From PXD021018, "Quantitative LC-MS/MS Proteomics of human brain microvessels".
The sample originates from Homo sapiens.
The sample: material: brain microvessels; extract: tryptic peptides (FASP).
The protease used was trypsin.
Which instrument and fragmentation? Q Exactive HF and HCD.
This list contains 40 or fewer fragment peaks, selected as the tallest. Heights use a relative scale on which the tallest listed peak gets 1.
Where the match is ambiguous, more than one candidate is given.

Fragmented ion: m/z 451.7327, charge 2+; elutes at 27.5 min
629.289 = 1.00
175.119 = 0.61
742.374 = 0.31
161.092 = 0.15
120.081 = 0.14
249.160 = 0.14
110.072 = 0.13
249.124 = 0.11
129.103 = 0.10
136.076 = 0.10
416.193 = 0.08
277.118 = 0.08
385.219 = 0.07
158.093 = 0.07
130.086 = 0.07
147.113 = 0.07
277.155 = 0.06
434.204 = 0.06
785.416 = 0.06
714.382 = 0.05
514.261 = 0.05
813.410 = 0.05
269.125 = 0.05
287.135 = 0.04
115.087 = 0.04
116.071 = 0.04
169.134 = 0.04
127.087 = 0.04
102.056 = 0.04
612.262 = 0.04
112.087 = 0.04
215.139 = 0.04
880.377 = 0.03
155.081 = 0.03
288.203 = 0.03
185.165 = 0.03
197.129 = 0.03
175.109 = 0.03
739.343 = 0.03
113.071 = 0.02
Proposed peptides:
1. RLDEDLAA [98%]
PTMs: none
Formula: C37H63N11O15
Theoretical neutral mass: 901.4505 Da
Error: +0.4 ppm
From protein: 2',3'-cyclic-nucleotide 3'-phosphodiesterase (CNP, P09543)
Protein positions: 102-109
Protein's organism: Homo sapiens
Order not fixed by the main ion series: R1-D3
Peak assignments: 161.09: y2, 385.22: b3, 514.26: b4, 629.29: b5, 742.37: b6, 813.41: b7, 249.12: b4-NH3++, 612.26: b5-NH3, 714.38: a6, 785.42: a7, 102.06: immonium E, 112.09: immonium R-NH3